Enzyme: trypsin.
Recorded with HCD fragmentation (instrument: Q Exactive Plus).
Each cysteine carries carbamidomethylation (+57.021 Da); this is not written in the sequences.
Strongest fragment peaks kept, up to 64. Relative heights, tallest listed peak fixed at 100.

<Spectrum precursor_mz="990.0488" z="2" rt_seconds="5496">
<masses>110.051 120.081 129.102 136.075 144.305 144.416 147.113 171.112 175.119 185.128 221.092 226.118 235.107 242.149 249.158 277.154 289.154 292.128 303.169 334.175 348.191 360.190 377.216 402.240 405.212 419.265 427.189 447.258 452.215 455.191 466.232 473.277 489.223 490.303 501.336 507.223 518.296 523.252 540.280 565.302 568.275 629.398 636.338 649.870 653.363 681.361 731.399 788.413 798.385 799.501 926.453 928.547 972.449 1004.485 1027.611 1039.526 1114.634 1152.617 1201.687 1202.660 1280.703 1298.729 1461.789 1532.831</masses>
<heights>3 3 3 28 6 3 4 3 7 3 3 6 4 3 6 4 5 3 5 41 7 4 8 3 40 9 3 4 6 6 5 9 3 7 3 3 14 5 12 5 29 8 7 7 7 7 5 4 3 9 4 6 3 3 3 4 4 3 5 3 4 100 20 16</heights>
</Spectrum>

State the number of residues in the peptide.
The peptide has 19 residues.

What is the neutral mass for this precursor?
With 1.00728 as the proton mass, (m/z − 1.00728) × 2 = 1978.083 Da.

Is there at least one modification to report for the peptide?
No, nothing to report.

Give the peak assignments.
y1-H2O = 129.102; imm Y = 136.075; y1 = 147.113; b2 = 171.112; int. IA = 185.128; int. GY = 221.092; int. AY = 235.107; int. QL = 242.149; int. YI-CO = 249.158; int. YI = 277.154; b3 = 334.175; int. YIA = 348.191; int. GYIA = 405.212; a4 = 419.265; b4 = 447.258; a5 = 490.303; y4 = 501.336; b5 = 518.296; y6 = 629.398; y13^2+ = 649.870; a6 = 653.363; b6 = 681.361; y14^2+ = 731.399; y8 = 799.501; y9 = 928.547; y10 = 1027.611; y11 = 1114.634; y12 = 1201.687; y13-H2O = 1280.703; y13 = 1298.729; y14 = 1461.789; y15 = 1532.831

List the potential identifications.
IGYIAYPSSVEGLGAQLLK - 99%

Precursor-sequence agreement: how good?
With a calculated m/z of 990.0460, the error comes to +2.8 ppm.

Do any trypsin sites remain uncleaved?
Missed sites: 0.

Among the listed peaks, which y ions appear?
y1, y4, y6, y8, y9, y10, y11, y12, y13, y14 and y15.